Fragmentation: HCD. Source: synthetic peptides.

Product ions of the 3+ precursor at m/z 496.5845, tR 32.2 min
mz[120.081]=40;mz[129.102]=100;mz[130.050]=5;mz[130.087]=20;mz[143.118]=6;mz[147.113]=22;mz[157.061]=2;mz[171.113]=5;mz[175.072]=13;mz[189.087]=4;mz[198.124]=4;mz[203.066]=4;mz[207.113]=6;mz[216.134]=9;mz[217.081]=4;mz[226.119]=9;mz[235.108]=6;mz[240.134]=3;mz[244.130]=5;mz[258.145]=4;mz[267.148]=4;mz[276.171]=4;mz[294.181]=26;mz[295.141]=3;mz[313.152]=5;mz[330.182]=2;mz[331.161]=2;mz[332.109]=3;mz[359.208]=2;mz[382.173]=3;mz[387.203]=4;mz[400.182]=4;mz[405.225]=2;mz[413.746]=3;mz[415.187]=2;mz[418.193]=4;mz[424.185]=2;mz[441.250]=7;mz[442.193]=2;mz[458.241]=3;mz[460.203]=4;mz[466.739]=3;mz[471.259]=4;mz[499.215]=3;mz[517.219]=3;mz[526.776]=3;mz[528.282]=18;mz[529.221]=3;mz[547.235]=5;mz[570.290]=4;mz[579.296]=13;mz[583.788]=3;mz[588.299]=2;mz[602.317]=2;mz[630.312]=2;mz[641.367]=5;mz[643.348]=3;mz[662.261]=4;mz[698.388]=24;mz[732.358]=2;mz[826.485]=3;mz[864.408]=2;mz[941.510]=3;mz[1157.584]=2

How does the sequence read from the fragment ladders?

For the precursor at m/z 496.5845 in charge state 3+, the neutral mass is 1486.732 Da.

y ions read from the C-terminal end; the starting point is water plus a proton (19.018):
y1 147.113: +128.095 = K
y2 294.181: +147.068 = F
y3 441.250: +147.069 = F
y4 528.282: +87.032 = S
y5 641.367: +113.085 = L/I
y6 698.388: +57.021 = G
y7 826.485: +128.097 = K
y8 941.510: +115.025 = D
y10 1157.584: +216.074 = possibly D + T, or E + S
Step from the last y ion to MH+: 330.15 = unidentified residues

The b series goes from the N-terminus, and its starting value is a proton (1.007):
b2 203.066: +202.059 = possibly A + M, or D + S
b3 331.161: +128.095 = K
b4 418.193: +87.032 = S
b5 547.235: +129.042 = E
b6 662.261: +115.026 = D

Sequence with mass gaps: [gap 202.059]KSEDKGLSFFK. I and L are not distinguished.

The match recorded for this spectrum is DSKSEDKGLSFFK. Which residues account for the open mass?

Gap 202.059 -> DS (202.059)
Its calculated mass is 1486.730 Da, and the precursor gives 1486.732.

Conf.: 99%
Fragment ions:
147.113	y1
294.181	y2
441.250	y3
528.282	y4
641.367	y5
698.388	y6
826.485	y7
413.746	y7++
941.510	y8
471.259	y8++
1157.584	y10
579.296	y10++
643.348	y11++
458.241	y12+++
203.066	b2
331.161	b3
418.193	b4
547.235	b5
662.261	b6
129.102	y1-H2O
130.087	y1-NH3
276.171	y2-H2O
526.776	y9-H2O++
570.290	y10-H2O++
313.152	b3-H2O
400.182	b4-H2O
529.221	b5-H2O
415.187	b8-H2O++
175.072	a2
143.118	int GL-CO
171.113	int GL
189.087	int SE-CO
198.124	int SK-H2O
207.113	int SF-CO
216.134	int SK
217.081	int SE
235.108	int SF
240.134	int GLS-H2O
244.130	int DK
258.145	int GLS
332.109	int SED
382.173	int SFF
460.203	int KSED
120.081	imm(F)